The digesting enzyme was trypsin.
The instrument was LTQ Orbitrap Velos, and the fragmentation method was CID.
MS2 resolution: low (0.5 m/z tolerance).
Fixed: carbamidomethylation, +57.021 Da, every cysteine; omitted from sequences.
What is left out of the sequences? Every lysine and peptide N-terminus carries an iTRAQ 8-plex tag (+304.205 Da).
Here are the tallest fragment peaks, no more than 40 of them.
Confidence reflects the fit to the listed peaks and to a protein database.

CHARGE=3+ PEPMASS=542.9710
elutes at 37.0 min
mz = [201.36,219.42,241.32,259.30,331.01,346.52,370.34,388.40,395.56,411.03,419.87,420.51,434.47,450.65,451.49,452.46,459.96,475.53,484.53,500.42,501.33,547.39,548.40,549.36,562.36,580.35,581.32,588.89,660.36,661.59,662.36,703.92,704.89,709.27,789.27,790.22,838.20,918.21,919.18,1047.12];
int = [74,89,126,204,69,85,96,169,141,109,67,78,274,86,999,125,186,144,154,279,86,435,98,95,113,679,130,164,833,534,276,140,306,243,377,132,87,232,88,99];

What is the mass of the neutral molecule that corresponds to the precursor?
With 1.00728 as the proton mass, (m/z − 1.00728) × 3 = 1625.891 Da.

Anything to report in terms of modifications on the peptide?
No, there is none to report.

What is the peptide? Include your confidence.
EIIEEEEK [99%]

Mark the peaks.
ion	m/z
y1	451.49
b3	660.36
y2	580.35
b2	547.39
b4	789.27
y3	709.27
b5^2+	459.96
y5^2+	484.53
b4^2+	395.56
b4 iso1	790.22
y2 iso1	581.32
y1 iso1	452.46
y2-H2O	562.36
b2 iso1	548.40
b3^2+	331.01
y4^2+	419.87

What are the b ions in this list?
b2, b3, b4 and b5.

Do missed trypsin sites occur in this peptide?
Missed cleavages: none.

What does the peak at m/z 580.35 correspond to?
m/z 580.35 is identified as y2, representing the last 2 residues (EK), charge 1+.

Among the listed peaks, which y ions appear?
y1, y2, y3, y4 and y5.